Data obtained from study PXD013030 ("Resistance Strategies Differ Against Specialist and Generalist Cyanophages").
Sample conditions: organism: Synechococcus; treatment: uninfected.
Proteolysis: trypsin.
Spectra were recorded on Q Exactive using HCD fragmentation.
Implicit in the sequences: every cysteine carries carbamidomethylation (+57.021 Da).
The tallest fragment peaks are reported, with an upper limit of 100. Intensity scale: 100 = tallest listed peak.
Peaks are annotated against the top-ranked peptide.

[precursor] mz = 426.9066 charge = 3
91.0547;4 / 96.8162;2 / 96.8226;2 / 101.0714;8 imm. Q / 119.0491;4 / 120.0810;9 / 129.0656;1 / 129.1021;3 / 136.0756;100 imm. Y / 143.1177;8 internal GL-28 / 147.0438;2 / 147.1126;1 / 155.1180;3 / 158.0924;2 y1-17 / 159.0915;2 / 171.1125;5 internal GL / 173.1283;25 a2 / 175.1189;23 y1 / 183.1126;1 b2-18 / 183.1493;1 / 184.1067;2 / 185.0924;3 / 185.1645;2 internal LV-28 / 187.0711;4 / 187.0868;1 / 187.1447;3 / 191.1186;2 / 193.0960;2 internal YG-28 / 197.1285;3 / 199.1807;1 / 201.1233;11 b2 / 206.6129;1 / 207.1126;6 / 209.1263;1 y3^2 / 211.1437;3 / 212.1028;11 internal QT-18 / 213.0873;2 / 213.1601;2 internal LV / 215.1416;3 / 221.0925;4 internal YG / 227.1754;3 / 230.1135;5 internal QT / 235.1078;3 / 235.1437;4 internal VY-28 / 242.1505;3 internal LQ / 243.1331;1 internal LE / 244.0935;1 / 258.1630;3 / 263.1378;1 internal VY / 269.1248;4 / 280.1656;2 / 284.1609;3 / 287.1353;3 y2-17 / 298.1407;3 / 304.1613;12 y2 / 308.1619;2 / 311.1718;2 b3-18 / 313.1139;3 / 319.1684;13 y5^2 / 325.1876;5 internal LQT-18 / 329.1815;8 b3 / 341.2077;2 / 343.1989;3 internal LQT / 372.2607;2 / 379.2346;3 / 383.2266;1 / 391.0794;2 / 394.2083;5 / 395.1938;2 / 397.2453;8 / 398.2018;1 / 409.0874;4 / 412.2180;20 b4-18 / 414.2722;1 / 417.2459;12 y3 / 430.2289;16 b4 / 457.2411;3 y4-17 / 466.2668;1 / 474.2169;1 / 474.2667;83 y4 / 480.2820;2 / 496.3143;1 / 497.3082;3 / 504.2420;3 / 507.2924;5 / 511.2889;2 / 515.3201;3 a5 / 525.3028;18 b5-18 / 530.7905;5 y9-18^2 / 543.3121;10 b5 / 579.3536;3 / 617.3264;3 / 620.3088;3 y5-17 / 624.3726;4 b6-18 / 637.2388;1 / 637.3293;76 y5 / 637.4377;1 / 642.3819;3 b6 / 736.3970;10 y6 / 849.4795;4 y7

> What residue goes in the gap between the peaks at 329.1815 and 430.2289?
Here the gap is 101.0474, a match for threonine (T) with its residue mass of 101.0477.

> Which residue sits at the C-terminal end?
Arginine (R).

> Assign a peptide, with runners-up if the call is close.
- SLQTLVYGLER - confident, 99%

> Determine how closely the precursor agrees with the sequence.
Calculated m/z: 426.9066; error: 0.0 ppm.

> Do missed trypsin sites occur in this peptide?
Missed sites: 0.

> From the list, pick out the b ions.
b2, b3, b4, b5 and b6.